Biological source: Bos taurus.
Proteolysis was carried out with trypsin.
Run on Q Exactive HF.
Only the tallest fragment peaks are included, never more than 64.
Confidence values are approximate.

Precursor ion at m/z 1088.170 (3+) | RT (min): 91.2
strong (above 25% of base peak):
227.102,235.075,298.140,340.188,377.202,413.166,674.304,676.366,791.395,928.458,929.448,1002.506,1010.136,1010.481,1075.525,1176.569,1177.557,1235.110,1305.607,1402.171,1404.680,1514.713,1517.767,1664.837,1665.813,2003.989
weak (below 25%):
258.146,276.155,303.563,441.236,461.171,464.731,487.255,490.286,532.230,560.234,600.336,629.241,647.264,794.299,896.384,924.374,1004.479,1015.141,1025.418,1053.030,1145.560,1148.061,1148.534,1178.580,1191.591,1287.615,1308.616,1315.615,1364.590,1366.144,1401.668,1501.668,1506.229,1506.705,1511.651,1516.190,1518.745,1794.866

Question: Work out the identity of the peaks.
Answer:
276.155 → y2 +EK
377.202 → y3 +T
490.286 → y4 +I
676.366 → y5 +W
791.395 → y6 +D
928.458 → y7 +H
464.731 → y7(2+)
1075.525 → y8 +F
1176.569 → y9 +T
1305.607 → y10 +E
1404.680 → y11 +V
1517.767 → y12 +L
1664.837 → y13 +F
2003.989 → y16 +PLE
1002.506 → y16(2+)
1053.030 → y17(2+) +T
1148.061 → y18(2+) +W[Trp->Kynurenin]
1191.591 → y19(2+) +S
1235.110 → y20(2+) +S
1308.616 → y21(2+) +F
1366.144 → y22(2+) +D
1401.668 → y23(2+) +A
1514.713 → y25(2+) +PE
235.075 → b2 +SM[Oxidation]
461.171 → b4 +PE
794.299 → b7 +ADF
258.146 → y2-H2O
1287.615 → y10-H2O
1506.229 → y25-NH3(2+)
227.102 → internal PE
298.140 → internal PEA
340.188 → internal PLE
413.166 → internal PEAD
441.236 → internal TPLE
487.255 → internal PLEF
560.234 → internal PEADF
600.336 → internal PLEFL
647.264 → internal PEADFS
1402.171 → y23(2+) iso1

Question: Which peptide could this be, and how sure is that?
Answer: SM[Oxidation]PEADFSSW[Trp->Kynurenin]TPLEFLVETFHDWITEK (90%)

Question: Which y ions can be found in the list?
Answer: y2, y3, y4, y5, y6, y7, y8, y9, y10, y11, y12, y13, y16, y17, y18, y19, y20, y21, y22, y23 and y25.